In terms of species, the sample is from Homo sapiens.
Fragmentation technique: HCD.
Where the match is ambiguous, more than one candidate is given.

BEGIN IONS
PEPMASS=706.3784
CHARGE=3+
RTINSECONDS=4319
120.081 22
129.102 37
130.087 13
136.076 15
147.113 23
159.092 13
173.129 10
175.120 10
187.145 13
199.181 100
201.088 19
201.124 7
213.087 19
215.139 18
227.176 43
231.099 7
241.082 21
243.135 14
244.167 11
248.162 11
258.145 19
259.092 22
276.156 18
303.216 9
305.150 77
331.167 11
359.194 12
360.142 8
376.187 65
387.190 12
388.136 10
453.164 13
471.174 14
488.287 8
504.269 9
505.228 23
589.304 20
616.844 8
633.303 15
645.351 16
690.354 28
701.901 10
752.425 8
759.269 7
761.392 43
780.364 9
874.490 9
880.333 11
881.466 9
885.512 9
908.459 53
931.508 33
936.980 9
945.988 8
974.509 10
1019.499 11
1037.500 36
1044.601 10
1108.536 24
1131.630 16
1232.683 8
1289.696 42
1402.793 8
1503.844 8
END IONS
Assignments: 129.10: y1-H2O; 130.09: y1-NH3; 147.11: y1; 173.13: int. SL-CO; 187.15: int. TL-CO; 199.18: a2; 201.12: int. SL; 213.09: int. ET-H2O; 215.14: int. TL; 227.18: b2; 231.10: int. ET; 241.08: int. EE-H2O; 243.14: int. LE; 258.15: y2-H2O; 259.09: int. EE; 276.16: y2; 359.19: int. LGTS; 360.14: int. EET; 387.19: y3-H2O; 388.14: int. EEE; 504.27: y4; 616.84: y11 2+; 633.30: y5; 645.35: y12 2+; 701.90: y13 2+; 752.43: y14 2+; 761.39: y6; 874.49: y7; 881.47: y16 2+; 931.51: y8; 936.98: y17-H2O 2+; 945.99: y17 2+; 1044.60: y9; 1131.63: y10; 1232.68: y11; 1289.70: y12; 1402.79: y13; 1503.84: y14
Sequences that fit:
  LLEEETLGTSLGLKEVEEK, probability 0.99
Calculated monoisotopic mass: 2116.1151 Da; Intensity explained: 56%; Measured neutral mass: 2116.113 Da; Residues whose order the peaks leave open: V16-E17